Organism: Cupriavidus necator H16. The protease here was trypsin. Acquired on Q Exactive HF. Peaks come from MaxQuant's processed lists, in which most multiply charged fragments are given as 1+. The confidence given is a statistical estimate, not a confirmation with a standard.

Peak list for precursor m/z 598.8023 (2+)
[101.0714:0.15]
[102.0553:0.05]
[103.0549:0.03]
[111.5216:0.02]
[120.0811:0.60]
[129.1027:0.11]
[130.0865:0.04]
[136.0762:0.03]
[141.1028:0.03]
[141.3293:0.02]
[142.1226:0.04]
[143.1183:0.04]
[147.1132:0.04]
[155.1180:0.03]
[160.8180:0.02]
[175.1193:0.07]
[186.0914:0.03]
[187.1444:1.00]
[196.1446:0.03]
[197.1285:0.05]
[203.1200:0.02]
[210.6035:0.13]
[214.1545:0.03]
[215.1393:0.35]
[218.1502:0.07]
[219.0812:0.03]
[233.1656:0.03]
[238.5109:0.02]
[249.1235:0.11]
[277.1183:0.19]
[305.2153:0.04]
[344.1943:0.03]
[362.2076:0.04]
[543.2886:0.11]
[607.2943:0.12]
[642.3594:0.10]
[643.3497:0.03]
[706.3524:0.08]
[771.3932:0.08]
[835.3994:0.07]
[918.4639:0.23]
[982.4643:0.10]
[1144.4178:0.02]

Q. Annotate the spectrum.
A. y1 = 175.1193 | y6 = 706.3524 | y7 = 835.3994 | y8 = 982.4643 | b2 = 215.1393 | b3 = 362.2076 | y5-CH4SO = 543.2886 | y6-CH4SO = 642.3594 | y8-CH4SO = 918.4639 | b2-H2O = 197.1285 | b3-H2O = 344.1943 | a2 = 187.1444 | internal FE-CO = 249.1235 | internal FE = 277.1183 | imm E = 102.0553 | imm F = 120.0811

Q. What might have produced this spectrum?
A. TLFEVGEM[Oxidation]VR (confidence 0.99)

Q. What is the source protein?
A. Transcription termination/antitermination protein NusG (nusG, Q0K601), residues 138 to 147.

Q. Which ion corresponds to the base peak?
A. The peak at m/z 187.1444 is the ion a2, which here means the first 2 residues (TL), charge 1+, minus CO.